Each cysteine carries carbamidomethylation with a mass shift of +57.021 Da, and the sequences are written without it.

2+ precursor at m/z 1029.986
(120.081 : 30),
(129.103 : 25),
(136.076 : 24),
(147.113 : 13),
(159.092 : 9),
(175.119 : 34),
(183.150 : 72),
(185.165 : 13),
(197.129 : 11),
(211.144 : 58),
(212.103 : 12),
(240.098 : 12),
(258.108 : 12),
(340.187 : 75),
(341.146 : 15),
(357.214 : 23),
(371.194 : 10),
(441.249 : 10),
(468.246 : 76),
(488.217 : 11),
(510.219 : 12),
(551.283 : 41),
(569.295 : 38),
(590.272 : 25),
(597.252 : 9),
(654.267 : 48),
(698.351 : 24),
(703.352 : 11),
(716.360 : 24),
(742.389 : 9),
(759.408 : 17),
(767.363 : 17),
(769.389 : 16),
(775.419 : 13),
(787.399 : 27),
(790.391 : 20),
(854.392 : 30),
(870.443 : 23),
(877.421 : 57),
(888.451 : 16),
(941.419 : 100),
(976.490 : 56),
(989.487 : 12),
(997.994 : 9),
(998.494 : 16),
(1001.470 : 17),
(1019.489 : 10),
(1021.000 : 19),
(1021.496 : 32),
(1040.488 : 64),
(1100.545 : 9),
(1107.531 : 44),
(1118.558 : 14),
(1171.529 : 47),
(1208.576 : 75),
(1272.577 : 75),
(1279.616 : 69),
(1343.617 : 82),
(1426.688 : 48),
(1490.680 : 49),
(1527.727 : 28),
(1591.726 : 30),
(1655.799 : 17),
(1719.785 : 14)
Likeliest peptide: PLEQTFATMVSSLGSGMM(ox)R
ID confidence: uncertain, 55%
Close rivals: PLEQTFATMVSSLGSGM(ox)MR, uncertain, 45%
Protein: Phosphatidylinositol-3-phosphatase SAC1 (SACM1L, Q9NTJ5); Residues: 316-334; Taxon: Homo sapiens
Explained peaks (top candidate): [(175.119, "y1"), (510.219, "y4"), (597.252, "y5"), (654.267, "y6"), (767.363, "y7"), (854.392, "y8"), (941.419, "y9"), (1040.488, "y10"), (1171.529, "y11"), (1272.577, "y12"), (1343.617, "y13"), (1490.680, "y14"), (1591.726, "y15"), (1719.785, "y16"), (211.144, "b2"), (340.187, "b3"), (468.246, "b4"), (569.295, "b5"), (716.360, "b6"), (787.399, "b7"), (888.451, "b8"), (1019.489, "b9"), (1118.558, "b10"), (590.272, "y6-CH4SO"), (703.352, "y7-CH4SO"), (790.391, "y8-CH4SO"), (877.421, "y9-CH4SO"), (976.490, "y10-CH4SO"), (1107.531, "y11-CH4SO"), (1208.576, "y12-CH4SO"), (1279.616, "y13-CH4SO"), (1426.688, "y14-CH4SO"), (1527.727, "y15-CH4SO"), (1655.799, "y16-CH4SO"), (551.283, "b5-H2O"), (698.351, "b6-H2O"), (769.389, "b7-H2O"), (870.443, "b8-H2O"), (1001.470, "b9-H2O"), (1100.545, "b10-H2O"), (183.150, "a2"), (759.408, "a7"), (997.994, "parent-CH4SO++"), (240.098, "int EQ-H2O"), (258.108, "int EQ"), (371.194, "int LEQ"), (120.081, "Imm-F"), (998.494, "parent-CH4SO++ iso1")]

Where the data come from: Sample: Homo sapiens. Experimental condition: run type: fraction series; strain: HEK293; material: cells; dose: 250 µg peptide; fraction: 05. The proteins underwent trypsin digestion. Fragment ions were generated by HCD.